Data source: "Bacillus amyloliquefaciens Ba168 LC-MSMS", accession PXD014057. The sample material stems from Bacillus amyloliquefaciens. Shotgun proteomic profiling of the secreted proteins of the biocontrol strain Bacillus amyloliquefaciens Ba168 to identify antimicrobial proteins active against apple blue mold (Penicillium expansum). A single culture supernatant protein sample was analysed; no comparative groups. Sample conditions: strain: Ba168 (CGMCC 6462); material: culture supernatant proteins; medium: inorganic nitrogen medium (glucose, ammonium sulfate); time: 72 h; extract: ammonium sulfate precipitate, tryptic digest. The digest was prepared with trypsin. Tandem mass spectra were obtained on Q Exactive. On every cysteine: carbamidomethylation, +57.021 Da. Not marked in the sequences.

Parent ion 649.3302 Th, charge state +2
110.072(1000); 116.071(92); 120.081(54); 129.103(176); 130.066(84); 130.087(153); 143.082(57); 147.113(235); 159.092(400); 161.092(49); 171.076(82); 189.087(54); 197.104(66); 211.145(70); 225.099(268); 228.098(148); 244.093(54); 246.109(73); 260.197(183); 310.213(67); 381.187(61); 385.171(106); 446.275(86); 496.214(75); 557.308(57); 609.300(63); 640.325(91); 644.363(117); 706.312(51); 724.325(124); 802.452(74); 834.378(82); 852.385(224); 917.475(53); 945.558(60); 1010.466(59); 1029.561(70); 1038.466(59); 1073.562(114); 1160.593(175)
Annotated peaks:
110.07 imm(H)
129.10 y1-H2O+
130.09 y1-NH3+
147.11 y1+
159.09 imm(W)
197.10 a2+
225.10 b2+
244.09 internal DQ
260.20 y2+
381.19 b4+
446.28 y3+
496.21 b5+
557.31 y4-NH3+
609.30 b6+
640.33 precursor-H2O++
706.31 b7-H2O+
724.33 b7+
802.45 y6+
834.38 b8-H2O+
852.39 b8+
917.48 y7+
1010.47 a9+
1038.47 b9+
1073.56 y9+
1160.59 y10+
Ranking:
1. HSGVDLDQWLK (very high, 99%)
PTMs: none
Monoisotopic mass: 1296.6463 Da
Precursor error: -0.3 ppm
Cleavages seen: 9 of 10
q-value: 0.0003
From protein: carbonic anhydrase (PV946_04875, A0A9Q3LG39)
Location: 128-138
Organism: Bacillus amyloliquefaciens
Precursor neutral mass: 1296.646 Da